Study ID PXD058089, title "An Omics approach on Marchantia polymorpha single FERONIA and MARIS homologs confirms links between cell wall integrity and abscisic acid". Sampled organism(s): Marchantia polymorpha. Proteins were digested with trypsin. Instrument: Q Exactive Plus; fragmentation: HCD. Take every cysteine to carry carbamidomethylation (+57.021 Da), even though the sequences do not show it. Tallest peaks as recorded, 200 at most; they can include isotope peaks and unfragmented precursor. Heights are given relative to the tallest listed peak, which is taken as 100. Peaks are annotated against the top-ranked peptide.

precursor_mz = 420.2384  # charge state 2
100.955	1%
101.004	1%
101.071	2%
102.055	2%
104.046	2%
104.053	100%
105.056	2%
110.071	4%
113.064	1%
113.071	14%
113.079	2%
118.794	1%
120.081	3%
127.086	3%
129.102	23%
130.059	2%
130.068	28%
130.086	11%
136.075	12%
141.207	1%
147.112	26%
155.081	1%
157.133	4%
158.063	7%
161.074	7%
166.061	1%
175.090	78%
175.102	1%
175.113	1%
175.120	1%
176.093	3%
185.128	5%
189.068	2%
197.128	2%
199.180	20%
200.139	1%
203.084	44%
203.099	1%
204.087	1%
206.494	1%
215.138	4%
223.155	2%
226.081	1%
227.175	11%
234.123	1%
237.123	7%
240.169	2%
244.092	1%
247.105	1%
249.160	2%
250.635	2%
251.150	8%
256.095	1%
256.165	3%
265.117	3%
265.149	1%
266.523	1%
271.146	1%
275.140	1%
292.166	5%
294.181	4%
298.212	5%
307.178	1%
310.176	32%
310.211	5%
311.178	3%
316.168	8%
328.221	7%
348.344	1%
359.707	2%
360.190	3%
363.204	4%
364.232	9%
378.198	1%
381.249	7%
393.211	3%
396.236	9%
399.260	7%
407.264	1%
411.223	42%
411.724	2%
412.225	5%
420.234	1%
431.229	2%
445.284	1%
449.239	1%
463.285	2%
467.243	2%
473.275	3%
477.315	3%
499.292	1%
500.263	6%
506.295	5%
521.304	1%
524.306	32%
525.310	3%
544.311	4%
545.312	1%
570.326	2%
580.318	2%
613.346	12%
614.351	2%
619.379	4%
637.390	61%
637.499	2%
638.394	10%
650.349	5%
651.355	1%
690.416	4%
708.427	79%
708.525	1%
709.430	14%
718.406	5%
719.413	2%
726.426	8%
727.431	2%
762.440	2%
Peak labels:
104.053 immonium M
105.056 immonium M 13C
129.102 y1-H2O
130.086 y1-NH3
136.075 immonium Y
147.112 y1
157.133 int(AL-CO)
175.090 a2
185.128 int(AL)
197.128 int(LT-H2O)
199.180 int(LL-CO)
203.084 b2
204.087 b2 13C
215.138 int(LT)
227.175 int(LL)
237.123 int(TY-CO)
247.105 int(TY-H2O)
265.117 int(TY)
292.166 y2-H2O
298.212 int(ALL)
310.176 y2
310.211 int(LLT-H2O)
311.178 y2 13C
316.168 b3
328.221 int(LLT)
360.190 int(LTY-H2O)
378.198 int(LTY)
393.211 y3-H2O
399.260 int(ALLT)
411.223 y3
412.225 y3 13C
420.234 p^2+
506.295 y4-H2O
524.306 y4
525.310 y4 13C
619.379 y5-H2O
637.390 y5
638.394 y5 13C
690.416 y6-H2O
708.427 y6
709.430 y6 13C
Suggested sequence: MALLTYK (99%)
Modifications: none; Precursor error: -0.0 ppm; Bonds covered: 6 of 6; Observed mass: 838.462 Da; Stretches of unproven order: none